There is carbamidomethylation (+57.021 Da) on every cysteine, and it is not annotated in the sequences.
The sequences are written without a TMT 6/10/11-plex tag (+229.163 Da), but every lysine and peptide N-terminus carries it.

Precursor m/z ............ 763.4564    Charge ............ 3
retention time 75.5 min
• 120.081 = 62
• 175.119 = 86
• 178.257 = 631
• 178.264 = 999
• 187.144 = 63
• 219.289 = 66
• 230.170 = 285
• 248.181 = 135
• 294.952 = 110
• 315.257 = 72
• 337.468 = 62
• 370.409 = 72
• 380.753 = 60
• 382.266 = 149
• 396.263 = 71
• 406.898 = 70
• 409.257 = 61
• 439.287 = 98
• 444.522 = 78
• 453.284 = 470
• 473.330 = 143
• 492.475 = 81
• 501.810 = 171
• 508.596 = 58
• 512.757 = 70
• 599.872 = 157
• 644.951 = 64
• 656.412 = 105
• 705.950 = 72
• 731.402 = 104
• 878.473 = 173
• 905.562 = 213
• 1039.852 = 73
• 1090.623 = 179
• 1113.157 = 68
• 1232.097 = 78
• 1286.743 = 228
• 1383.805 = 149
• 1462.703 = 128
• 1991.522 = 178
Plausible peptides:
1. KGFNPPVLVFVQSIER (confident, 99%)
PTMs: only the fixed ones
Theoretical neutral mass: 2287.3458 Da
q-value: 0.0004
Measured neutral mass: 2287.347 Da
Ion assignments:
453.28 b4^2
230.17 cleaved tag
1286.74 y11
905.56 b4
1090.62 y9
878.47 y7
501.81 b5^2
599.87 b7^2
1383.81 y12
656.41 b8^2
731.40 y6
175.12 y1
705.95 b9^2
396.26 b3^2
120.08 imm. F

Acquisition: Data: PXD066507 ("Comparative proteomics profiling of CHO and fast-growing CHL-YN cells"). The sample was taken from Cricetulus griseus. Conditions of this sample: tmt channels: CHO-K1-IgG cells, CHL-YN-IgG cells, lung tissue (triplicates); fraction: 23. The proteins underwent trypsin digestion. Peptides were fragmented with HCD and the spectra were recorded on Orbitrap Fusion Lumos.